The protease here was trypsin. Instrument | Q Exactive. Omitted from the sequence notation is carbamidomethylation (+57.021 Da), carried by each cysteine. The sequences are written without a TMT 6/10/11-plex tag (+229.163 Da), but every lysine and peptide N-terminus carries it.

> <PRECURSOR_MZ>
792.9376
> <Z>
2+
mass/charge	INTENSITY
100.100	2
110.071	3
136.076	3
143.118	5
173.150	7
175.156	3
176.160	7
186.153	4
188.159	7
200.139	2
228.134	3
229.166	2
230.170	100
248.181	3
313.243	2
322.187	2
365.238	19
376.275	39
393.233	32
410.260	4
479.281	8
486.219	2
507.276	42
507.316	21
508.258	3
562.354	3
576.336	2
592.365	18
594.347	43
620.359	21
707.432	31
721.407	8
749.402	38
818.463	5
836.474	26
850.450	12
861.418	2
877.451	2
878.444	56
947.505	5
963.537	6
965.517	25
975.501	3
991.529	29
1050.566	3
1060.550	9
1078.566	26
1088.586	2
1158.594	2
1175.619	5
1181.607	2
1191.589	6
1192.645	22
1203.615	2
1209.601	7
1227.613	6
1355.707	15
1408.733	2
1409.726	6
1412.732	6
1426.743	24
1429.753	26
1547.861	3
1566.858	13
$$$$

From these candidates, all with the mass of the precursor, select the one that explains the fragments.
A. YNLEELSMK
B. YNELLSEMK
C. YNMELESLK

The answer is A. Compare the matched b and y ions: 15 for A, 9 for B and 5 for C.

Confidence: 99%
Peak labels: 376.275 [y(1)], 507.316 [y(2)], 594.347 [y(3)], 707.432 [y(4)], 836.474 [y(5)], 965.517 [y(6)], 1192.645 [y(8)], 393.233 [b(1)], 507.276 [b(2)], 620.359 [b(3)], 749.402 [b(4)], 878.444 [b(5)], 991.529 [b(6)], 1078.566 [b(7)], 1209.601 [b(8)], 576.336 [y(3)-H2O], 818.463 [y(5)-H2O], 947.505 [y(6)-H2O], 1175.619 [y(8)-NH3], 861.418 [b(5)-NH3], 1060.550 [b(7)-H2O], 1191.589 [b(8)-H2O], 365.238 [a(1)], 479.281 [a(2)], 592.365 [a(3)], 721.407 [a(4)], 850.450 [a(5)], 963.537 [a(6)], 1050.566 [a(7)], 1181.607 [a(8)], 200.139 [int. NL-CO], 228.134 [int. NL], 486.219 [int. NLEE], 136.076 [Y immonium], 230.170 [whole tag]